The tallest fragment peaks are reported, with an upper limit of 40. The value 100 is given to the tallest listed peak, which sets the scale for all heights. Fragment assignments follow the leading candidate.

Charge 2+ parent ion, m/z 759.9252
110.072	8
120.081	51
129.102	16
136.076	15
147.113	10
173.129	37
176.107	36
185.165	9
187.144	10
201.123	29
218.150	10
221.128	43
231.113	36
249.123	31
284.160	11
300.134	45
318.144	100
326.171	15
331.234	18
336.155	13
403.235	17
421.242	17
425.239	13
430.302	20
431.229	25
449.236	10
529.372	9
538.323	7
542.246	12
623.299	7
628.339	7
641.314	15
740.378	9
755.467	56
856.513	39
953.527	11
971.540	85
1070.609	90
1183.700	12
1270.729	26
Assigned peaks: 147.113 (y1 +K); 218.150 (y2 +A); 331.234 (y3 +L); 430.302 (y4 +V); 529.372 (y5 +V); 755.467 (y7 +PE); 856.513 (y8 +T); 971.540 (y9 +D); 1070.609 (y10 +V); 1183.700 (y11 +I); 1270.729 (y12 +S); 249.123 (b2 +FT); 336.155 (b3 +S); 449.236 (b4 +I); 129.102 (y1-H2O); 201.123 (y2-NH3); 953.527 (y9-H2O); 231.113 (b2-H2O); 318.144 (b3-H2O); 431.229 (b4-H2O); 221.128 (a2); 421.242 (a4); 326.171 (int. PEV); 425.239 (int. PEVV); 538.323 (int. PEVVL); 120.081 (imm F)
Rank 1: FTSIVDTPEVVLAK, probability 99%
Mods: none
Chemical formula: C70H115N15O22
Theoretical neutral mass: 1517.8341 Da
Precursor mass error: +1.1 ppm
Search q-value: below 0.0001
Protein: Nebulin (Neb, A0A571BF58)
Residues: 4152-4165
Taxon: Mus musculus
Neutral mass: 1517.836 Da
Order not shown by the fragments: F1-T2, P8-E9

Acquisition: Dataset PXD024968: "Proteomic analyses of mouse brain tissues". The sample under study is from Mus musculus. The digesting enzyme was trypsin. Instrument: Q Exactive HF (fragmentation by HCD).